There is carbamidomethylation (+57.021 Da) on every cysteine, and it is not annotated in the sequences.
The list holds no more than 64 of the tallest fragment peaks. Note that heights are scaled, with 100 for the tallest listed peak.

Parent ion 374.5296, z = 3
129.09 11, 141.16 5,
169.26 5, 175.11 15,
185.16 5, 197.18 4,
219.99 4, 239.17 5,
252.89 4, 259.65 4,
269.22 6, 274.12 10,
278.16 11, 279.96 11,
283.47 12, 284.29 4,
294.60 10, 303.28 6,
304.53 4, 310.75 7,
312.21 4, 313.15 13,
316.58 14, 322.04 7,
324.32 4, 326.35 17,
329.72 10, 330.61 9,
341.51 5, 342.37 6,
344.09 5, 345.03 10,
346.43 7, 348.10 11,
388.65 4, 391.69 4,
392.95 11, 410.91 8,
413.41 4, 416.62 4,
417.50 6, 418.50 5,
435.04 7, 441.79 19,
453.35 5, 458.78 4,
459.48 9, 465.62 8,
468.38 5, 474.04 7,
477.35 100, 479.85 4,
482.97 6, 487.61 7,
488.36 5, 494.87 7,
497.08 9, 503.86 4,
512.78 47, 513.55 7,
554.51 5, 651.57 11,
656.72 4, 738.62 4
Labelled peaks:
175.11 → y1 +R
497.08 → y4 +KPP
651.57 → y6 +PG
326.35 → y6++
413.41 → y8++ +SS
441.79 → y9++ +G
477.35 → y10++ +A
512.78 → y11++ +A
313.15 → b8++
141.16 → a2
Top hit: PAAGSSPGKPPR
Chance of being right: 0.99
Theoretical neutral mass: 1120.5989 Da; Precursor mass error: -28.4 ppm; Intensity explained: 41%; Backbone bonds with an ion: 7 of 11; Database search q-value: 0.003; Source protein: Cystatin-C (CST3, P01034); Residues: 23-34; Precursor neutral mass: 1120.567 Da; Cleavage: one end was not made by the enzyme; Order not shown by the fragments: P7-G8, K9-P11

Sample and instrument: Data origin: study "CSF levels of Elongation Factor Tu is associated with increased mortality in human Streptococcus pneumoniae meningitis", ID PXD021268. The biological source of the sample is Homo sapiens. Sample conditions: material: cerebrospinal fluid; clinical group: pneumococcal meningitis; time: hospital admission, before antibiotics. Proteins were cut into peptides with trypsin. Which instrument and fragmentation? LTQ Orbitrap and CID. The fragment scans are low resolution (about ±0.5 m/z).